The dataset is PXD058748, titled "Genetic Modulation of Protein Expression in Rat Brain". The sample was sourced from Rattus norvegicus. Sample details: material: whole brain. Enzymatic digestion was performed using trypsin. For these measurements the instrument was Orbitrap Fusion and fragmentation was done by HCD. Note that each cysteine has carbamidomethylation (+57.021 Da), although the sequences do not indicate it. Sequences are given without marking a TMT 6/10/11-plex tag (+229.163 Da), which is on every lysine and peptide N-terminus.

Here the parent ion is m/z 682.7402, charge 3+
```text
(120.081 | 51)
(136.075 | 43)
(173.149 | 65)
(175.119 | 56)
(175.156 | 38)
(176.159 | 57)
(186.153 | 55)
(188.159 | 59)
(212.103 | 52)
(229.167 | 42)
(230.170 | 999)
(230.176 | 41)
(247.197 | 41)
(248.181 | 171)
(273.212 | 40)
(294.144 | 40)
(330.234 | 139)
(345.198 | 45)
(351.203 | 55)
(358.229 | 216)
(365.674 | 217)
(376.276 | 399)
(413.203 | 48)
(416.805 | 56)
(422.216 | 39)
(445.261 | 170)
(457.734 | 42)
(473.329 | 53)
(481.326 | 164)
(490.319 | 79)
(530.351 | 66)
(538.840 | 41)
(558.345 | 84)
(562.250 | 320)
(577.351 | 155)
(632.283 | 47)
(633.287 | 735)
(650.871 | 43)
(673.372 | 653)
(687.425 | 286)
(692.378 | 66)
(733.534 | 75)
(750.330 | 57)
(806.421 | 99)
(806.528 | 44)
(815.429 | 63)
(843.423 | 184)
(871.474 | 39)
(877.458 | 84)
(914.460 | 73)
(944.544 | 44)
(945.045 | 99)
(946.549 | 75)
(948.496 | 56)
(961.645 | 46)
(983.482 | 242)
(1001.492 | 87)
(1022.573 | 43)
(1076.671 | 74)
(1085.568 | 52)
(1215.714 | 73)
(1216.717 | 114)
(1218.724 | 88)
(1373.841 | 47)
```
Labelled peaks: y1 (376.276); y2 (733.534); y3(2+) (416.805); y4 (961.645); y4(2+) (481.326); y5 (1076.671); y5(2+) (538.840); y8 (1373.841); y8(2+) (687.425); b1 (358.229); b2 (445.261); b3 (558.345); b4 (673.372); b6 (871.474); b8 (1085.568); a1 (330.234); a3 (530.351); SLDP internal (413.203); whole tag (230.170)
Sequences that fit: {"QSLDPTVDEVKK": 0.99}
Formula: C82[13C]12H159N18[15N]3O28
Theoretical neutral mass: 2045.1977 Da
Mass error: +0.5 ppm
Matched intensity: 46%
Backbone bonds with an ion: 10 of 11
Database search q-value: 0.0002
Protein's organism: Rattus norvegicus
Order not shown by the fragments: P5-T6